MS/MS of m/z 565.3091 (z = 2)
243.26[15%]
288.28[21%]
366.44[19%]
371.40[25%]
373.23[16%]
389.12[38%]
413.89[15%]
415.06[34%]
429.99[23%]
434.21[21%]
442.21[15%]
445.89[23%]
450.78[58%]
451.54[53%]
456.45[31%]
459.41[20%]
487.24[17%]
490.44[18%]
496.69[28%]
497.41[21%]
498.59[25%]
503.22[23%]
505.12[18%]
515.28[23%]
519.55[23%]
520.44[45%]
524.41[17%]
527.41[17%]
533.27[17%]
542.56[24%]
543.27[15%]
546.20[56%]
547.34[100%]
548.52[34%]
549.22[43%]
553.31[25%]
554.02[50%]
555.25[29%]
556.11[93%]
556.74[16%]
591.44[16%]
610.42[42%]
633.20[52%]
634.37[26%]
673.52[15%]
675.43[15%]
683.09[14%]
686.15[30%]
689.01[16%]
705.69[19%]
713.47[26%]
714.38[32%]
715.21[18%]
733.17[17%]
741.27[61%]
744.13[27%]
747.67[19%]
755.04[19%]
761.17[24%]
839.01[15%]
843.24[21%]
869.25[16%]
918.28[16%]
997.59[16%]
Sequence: LAALQLMQQN, near certain
Calculated monoisotopic mass: 1128.5961 Da
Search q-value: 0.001
Protein: Clustered mitochondria protein homolog (CLUH, O75153)
Protein positions: 623-632
Protein's organism: Homo sapiens
Observed mass: 1128.604 Da
Identified fragments: 389.12 y3 | 497.41 b5 | 503.22 y4-NH3 | 520.44 y4 | 556.11 prec-H2O++ | 610.42 b6 | 633.20 y5 | 634.37 y5 isotope | 741.27 b7 | 761.17 y6 | 869.25 b8 | 997.59 b9

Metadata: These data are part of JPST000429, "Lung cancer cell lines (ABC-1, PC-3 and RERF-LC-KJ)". Species: Homo sapiens. Sample conditions: strain: RERF-LC-KJ; material: cells; health: lung adenocarcinoma. The proteins underwent trypsin digestion. MS/MS on LTQ Orbitrap, fragmentation by CID. Expect fragment mass errors of up to 0.5 m/z.